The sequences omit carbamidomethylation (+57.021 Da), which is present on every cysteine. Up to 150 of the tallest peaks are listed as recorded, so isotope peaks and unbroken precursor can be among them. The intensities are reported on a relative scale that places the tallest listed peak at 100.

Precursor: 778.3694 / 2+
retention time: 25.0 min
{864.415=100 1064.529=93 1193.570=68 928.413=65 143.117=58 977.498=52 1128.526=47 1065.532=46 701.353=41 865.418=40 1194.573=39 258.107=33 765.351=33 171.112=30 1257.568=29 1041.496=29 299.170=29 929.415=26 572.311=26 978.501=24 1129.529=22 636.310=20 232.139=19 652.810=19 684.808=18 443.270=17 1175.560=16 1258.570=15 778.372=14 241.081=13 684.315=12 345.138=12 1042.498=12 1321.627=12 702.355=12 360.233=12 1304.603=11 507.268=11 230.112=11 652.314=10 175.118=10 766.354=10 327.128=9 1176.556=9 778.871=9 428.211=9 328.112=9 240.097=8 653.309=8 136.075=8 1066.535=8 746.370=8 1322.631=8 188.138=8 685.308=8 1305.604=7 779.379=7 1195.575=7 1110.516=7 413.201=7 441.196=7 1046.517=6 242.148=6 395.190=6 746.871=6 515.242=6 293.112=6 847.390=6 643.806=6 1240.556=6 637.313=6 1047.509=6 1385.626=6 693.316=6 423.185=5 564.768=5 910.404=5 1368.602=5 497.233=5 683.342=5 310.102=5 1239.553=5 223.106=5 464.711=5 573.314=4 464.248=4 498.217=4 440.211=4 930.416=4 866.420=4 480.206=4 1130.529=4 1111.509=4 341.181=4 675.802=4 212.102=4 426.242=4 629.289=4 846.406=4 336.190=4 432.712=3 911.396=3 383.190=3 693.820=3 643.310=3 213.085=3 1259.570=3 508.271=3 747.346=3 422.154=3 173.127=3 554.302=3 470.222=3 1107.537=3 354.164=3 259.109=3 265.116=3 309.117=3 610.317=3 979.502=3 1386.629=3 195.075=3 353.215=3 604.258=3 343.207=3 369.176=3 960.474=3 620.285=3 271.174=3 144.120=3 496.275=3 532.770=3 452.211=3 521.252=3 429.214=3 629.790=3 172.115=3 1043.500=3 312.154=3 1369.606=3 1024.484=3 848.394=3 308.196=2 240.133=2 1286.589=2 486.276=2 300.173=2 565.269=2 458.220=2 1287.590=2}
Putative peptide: GLQESLYEEM[+15.9949]KGR
ID confidence: high
Formula: C65H106N18O24S
Backbone bonds with an ion: 11 of 12
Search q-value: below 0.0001
Source protein: Proline-specific endopeptidase (Fjoh_2556, A5FGU1)
Protein positions: 59-71
Species: Flavobacterium johnsoniae
Observed mass: 1554.724 Da
Order taken from the database: G1-L2
Interpreted peaks: {"136.075": "immonium Y", "143.117": "a2", "144.120": "a2 iso1", "171.112": "b2", "172.115": "b2 iso1", "175.118": "y1", "230.112": "QE-CO internal", "232.139": "y2", "240.097": "QE-H2O internal", "242.148": "LQ internal", "258.107": "QE internal", "259.109": "QE internal iso1", "265.116": "YE-CO internal", "271.174": "a3", "293.112": "YE internal", "299.170": "b3", "300.173": "b3 iso1", "327.128": "QES-H2O internal", "343.207": "y3-NH3", "345.138": "QES internal", "360.233": "y3", "422.154": "YEE internal", "428.211": "b4", "429.214": "b4 iso1", "432.712": "y7-CH4SO++", "443.270": "y4-CH4SO", "458.220": "LQES internal", "464.711": "y7++", "497.233": "b5-H2O", "498.217": "b5-NH3", "507.268": "y4", "508.271": "y4 iso1", "515.242": "b5", "521.252": "y8++", "532.770": "y9-CH4SO++", "564.768": "y9++", "565.269": "y9++ iso1", "572.311": "y5-CH4SO", "573.314": "y5-CH4SO iso1", "610.317": "b6-H2O", "620.285": "y10-H2O++", "629.289": "y10++", "629.790": "y10++ iso1", "636.310": "y5", "637.313": "y5 iso1", "684.315": "y11-H2O++", "684.808": "y11-NH3++", "685.308": "y11-NH3++ iso1", "693.316": "y11++", "693.820": "y11++ iso1", "701.353": "y6-CH4SO", "702.355": "y6-CH4SO iso1", "746.370": "prec-CH4SO++", "746.871": "prec-CH4SO++ iso1", "747.346": "y6-H2O", "765.351": "y6", "766.354": "y6 iso1", "778.372": "prec++", "778.871": "prec++ iso1", "779.379": "prec++ iso2", "864.415": "y7-CH4SO", "865.418": "y7-CH4SO iso1", "866.420": "y7-CH4SO iso2", "910.404": "y7-H2O", "928.413": "y7", "929.415": "y7 iso1", "930.416": "y7 iso2", "977.498": "y8-CH4SO", "978.501": "y8-CH4SO iso1", "979.502": "y8-CH4SO iso2", "1041.496": "y8", "1042.498": "y8 iso1", "1043.500": "y8 iso2", "1064.529": "y9-CH4SO", "1065.532": "y9-CH4SO iso1", "1066.535": "y9-CH4SO iso2", "1110.516": "y9-H2O", "1128.526": "y9", "1129.529": "y9 iso1", "1130.529": "y9 iso2", "1193.570": "y10-CH4SO", "1194.573": "y10-CH4SO iso1", "1195.575": "y10-CH4SO iso2", "1239.553": "y10-H2O", "1240.556": "y10-H2O iso1", "1257.568": "y10", "1258.570": "y10 iso1", "1259.570": "y10 iso2", "1321.627": "y11-CH4SO", "1322.631": "y11-CH4SO iso1", "1368.602": "y11-NH3", "1369.606": "y11-NH3 iso1", "1385.626": "y11", "1386.629": "y11 iso1"}

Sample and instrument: Sample source (organism): Flavobacterium johnsoniae UW101. Recorded for this sample: strain: UW101; material: soluble fraction; extract: SDS-PAGE gel bands, trypsin digest. Peptides were produced with trypsin as the protease. Measurements were performed with Orbitrap Fusion Lumos as the instrument.